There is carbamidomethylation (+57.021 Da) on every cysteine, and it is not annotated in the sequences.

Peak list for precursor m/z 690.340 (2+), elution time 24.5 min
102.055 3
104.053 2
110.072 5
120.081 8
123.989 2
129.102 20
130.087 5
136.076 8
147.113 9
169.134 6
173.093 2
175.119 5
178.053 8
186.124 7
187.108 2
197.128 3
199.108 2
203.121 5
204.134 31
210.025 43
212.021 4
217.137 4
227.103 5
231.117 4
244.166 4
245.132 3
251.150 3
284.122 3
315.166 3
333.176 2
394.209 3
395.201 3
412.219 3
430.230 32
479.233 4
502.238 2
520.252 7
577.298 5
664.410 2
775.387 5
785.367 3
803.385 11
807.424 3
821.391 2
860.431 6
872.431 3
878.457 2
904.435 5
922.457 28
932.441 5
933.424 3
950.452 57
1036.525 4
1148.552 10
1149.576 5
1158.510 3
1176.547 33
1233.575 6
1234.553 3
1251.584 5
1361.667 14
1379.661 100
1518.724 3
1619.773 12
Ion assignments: y1+ (147.11) | y2+ (204.13) | y3+ (333.18) | y4+ (430.23) | y5+ (577.30) | y7+ (860.43) | b4+ (520.25) | b6+ (803.39) | b7+ (950.45) | b9+ (1176.55) | b10+ (1233.58) | y1-H2O+ (129.10) | y1-NH3+ (130.09) | y2-H2O+ (186.12) | y2-NH3+ (187.11) | y3-H2O+ (315.17) | y4-H2O+ (412.22) | b4-H2O+ (502.24) | b6-H2O+ (785.37) | b7-H2O+ (932.44) | b7-NH3+ (933.42) | a1+ (102.06) | a2+ (173.09) | a6+ (775.39) | a7+ (922.46) | a9+ (1148.55) | int. PE-CO (199.11) | int. PE (227.10) | int. PEG (284.12) | F immonium (120.08) | Y immonium (136.08)
Call: EAYRPWFPEGK (0.99)
Modifications: none; Calculated monoisotopic mass: 1378.6670 Da; Matched intensity: 54%; Species: Acanthamoeba castellanii; Observed mass: 1378.665 Da; Order not shown by the fragments: E1-R4, P5-W6

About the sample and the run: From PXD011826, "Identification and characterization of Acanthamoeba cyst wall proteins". The sample originates from Acanthamoeba castellanii str. Neff. Experimental condition: strain: Neff; material: purified mature cyst walls. The proteins had been digested by trypsin.